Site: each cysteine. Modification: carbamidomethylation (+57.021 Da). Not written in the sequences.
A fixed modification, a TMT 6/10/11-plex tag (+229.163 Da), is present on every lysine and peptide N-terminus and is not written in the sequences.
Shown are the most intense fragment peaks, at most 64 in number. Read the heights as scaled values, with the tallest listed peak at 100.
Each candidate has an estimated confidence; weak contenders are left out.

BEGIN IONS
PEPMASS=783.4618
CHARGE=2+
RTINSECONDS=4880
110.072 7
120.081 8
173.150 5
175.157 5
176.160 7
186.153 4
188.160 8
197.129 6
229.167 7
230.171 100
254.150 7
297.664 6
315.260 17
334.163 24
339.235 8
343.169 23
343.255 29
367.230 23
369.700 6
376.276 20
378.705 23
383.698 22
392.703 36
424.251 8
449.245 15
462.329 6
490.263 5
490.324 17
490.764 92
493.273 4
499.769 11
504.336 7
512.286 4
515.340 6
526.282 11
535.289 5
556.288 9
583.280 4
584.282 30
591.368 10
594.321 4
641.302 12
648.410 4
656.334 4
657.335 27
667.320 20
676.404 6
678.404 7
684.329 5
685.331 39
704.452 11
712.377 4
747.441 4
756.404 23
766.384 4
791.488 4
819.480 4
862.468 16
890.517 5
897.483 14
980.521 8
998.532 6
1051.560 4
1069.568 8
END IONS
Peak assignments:
* 120.081 = F immonium
* 230.171 = cleaved tag
* 315.260 = a1
* 343.255 = b1
* 376.276 = y1
* 462.329 = a2
* 490.324 = b2
* 504.336 = y2
* 591.368 = y3
* 648.410 = a3
* 676.404 = b3
* 704.452 = y4
* 747.441 = b4
* 819.480 = y5
* 862.468 = b5
* 890.517 = y6
Top hit: LFWADLSQK (confidence 0.99)
Elemental formula: C69[13C]8H118N14[15N]2O18; Calculated monoisotopic mass: 1564.9019 Da; Precursor mass error: +4.6 ppm; Backbone bonds with an ion: 8 of 8; Species: Mus musculus

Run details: Source species: Mus musculus. Recorded for this sample: material: skeletal muscle. The peptides come from proteins digested with trypsin. Measurements were performed with Q Exactive HF as the instrument.